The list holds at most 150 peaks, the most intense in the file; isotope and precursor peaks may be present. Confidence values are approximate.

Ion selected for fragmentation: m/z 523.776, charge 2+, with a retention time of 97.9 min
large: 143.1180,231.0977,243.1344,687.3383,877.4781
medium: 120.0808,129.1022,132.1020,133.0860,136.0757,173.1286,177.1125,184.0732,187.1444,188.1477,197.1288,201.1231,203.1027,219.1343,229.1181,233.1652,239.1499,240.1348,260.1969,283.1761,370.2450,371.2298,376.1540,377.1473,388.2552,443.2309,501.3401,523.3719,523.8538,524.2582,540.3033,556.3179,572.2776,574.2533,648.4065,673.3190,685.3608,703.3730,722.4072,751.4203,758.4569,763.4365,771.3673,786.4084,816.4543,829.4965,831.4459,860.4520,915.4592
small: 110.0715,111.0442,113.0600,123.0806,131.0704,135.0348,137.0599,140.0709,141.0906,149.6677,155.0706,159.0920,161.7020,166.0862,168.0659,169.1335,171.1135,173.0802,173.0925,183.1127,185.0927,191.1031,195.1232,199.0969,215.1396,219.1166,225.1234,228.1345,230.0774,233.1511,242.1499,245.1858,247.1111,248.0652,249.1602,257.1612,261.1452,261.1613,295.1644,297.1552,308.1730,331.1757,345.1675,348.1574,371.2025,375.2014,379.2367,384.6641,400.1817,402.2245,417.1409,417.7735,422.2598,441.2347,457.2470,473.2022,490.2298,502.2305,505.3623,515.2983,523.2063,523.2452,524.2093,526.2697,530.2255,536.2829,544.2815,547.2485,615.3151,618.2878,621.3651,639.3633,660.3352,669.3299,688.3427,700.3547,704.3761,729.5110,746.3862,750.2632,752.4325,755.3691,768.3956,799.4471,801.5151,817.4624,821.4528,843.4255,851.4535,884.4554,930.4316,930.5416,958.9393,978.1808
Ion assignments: {"132.1020": "y1+ +L", "261.1452": "y2+ +E", "703.3730": "y6+", "816.4543": "y7+ +L", "231.0977": "b2+ +TE", "441.2347": "b4+ +LP", "540.3033": "b5+ +V", "687.3383": "b6+ +M(+15.99)", "786.4084": "b7+ +V", "243.1344": "y2-H2O+", "685.3608": "y6-H2O+", "669.3299": "b6-H2O+", "722.4072": "b7-CH4SO+", "768.3956": "b7-H2O+", "851.4535": "b8-CH4SO+", "203.1027": "a2+", "376.1540": "internal M(+15.99)VE", "443.2309": "internal PVM(+15.99)V", "457.2470": "internal LPVM(+15.99)", "572.2776": "internal PVM(+15.99)VE", "688.3427": "b6+ isotope", "704.3761": "y6+ isotope", "817.4624": "y7+ isotope"}
ID: TELPVM(+15.99)VEL
ID confidence: very strong, 99%
Modified residues: oxidation on M6
Elemental formula: C46H79N9O16S
Calculated mass: 1045.5365 Da
Intensity explained: 33%
Precursor neutral mass: 1045.537 Da
Probable co-eluting peptide: LLDRFLATV, charge 2, m/z 524.31; its peaks: y2+ 219.1343, b6+ 758.4569, y7+ 821.4528, b7+ 829.4965, b8+ 930.5416

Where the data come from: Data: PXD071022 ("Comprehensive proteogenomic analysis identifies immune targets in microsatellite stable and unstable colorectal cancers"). The sample was prepared from Homo sapiens. Sample conditions: material: primary tumor tissue (colon); clinical group: colorectal adenocarcinoma; extract: HLA class I peptides (W6/32 immunoprecipitation). There was no protease digestion in this experiment. Spectra from Orbitrap Ascend.